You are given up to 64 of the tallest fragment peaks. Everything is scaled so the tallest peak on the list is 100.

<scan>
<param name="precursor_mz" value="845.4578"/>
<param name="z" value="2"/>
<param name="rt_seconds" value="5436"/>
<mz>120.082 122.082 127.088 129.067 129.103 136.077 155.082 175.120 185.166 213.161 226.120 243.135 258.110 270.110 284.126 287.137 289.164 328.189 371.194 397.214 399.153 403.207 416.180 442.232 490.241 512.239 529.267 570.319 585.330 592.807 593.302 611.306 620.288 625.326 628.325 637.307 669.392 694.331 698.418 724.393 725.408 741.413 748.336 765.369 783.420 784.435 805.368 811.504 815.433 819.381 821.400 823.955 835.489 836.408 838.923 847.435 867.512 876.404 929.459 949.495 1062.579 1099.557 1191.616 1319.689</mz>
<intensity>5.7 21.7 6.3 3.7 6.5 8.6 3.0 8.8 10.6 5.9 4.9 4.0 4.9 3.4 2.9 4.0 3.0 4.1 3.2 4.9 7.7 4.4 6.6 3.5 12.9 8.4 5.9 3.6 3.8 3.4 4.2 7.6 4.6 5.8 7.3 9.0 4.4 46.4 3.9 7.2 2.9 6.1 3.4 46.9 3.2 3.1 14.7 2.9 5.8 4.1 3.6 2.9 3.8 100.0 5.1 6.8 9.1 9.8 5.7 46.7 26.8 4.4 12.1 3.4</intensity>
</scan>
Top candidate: LVDK[Carbamyl]ELIAAGFSNNR, 90%
PTMs: carbamylation on K4
Formula: C73H120N22O24
Calculated monoisotopic mass: 1688.8846 Da
Matched intensity: 65%
Bonds covered: 13 of 14
Fragment assignments: 120.082 (immonium F), 129.067 (int AG), 175.120 (y(1)), 185.166 (a(2)), 213.161 (b(2)), 243.135 (int EL), 287.137 (int DK[Carbamyl]), 289.164 (y(2)), 328.189 (b(3)), 403.207 (y(3)), 416.180 (int DK[Carbamyl]E), 490.241 (y(4)), 529.267 (int DK[Carbamyl]EL), 611.306 (b(5)-NH3), 620.288 (y(5)-NH3), 637.307 (y(5)), 694.331 (y(6)), 724.393 (b(6)-NH3), 741.413 (b(6)), 748.336 (y(7)-NH3), 765.369 (y(7)), 819.381 (y(8)-NH3), 836.408 (y(8)), 949.495 (y(9)), 1062.579 (y(10)), 1191.616 (y(11))

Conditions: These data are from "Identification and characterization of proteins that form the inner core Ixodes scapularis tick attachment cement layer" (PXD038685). The study covers Ixodes scapularis and Oryctolagus cuniculus. Sample conditions: extract: urea protein extract, trypsin digest. The peptides come from proteins digested with trypsin. Measurements were performed with Q Exactive HF as the instrument.